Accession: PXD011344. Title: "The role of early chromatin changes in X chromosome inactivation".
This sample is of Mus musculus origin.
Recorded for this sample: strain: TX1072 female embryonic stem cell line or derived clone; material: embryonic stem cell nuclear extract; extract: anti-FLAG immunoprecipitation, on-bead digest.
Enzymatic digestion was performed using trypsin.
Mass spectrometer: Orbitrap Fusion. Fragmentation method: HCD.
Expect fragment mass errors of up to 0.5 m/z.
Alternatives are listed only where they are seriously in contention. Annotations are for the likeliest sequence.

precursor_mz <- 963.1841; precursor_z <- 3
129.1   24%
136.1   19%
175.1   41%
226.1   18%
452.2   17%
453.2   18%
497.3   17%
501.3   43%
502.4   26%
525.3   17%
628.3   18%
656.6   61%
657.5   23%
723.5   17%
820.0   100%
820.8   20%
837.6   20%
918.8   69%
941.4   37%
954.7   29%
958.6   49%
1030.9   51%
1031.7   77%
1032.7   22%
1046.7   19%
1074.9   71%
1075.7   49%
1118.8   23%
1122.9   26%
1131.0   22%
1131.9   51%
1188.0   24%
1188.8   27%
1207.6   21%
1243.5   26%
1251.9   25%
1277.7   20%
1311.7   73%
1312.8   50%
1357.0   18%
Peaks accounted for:
  129.1 y1-H2O
  497.3 b5-NH3
  656.6 y12^2+
  723.5 b14-H2O^2+ or b7-NH3
  837.6 b16^2+
  918.8 y17^2+
  941.4 b18-H2O^2+
  1030.9 y19^2+
  1074.9 y20^2+
  1131.0 y21^2+
  1188.0 y22^2+
  1188.8 b12-H2O
  1251.9 y23^2+
  1311.7 y12
  1312.8 y12 M+1
Plausible peptides:
#1 ANSLQLLSPQPGEQLPPEMTVARPSVK [90%]
Calculated mass: 2886.5273 Da | Mass error: +1.1 ppm | Protein: Cyclin-dependent kinase-like 5 (Cdkl5, Q3UTQ8)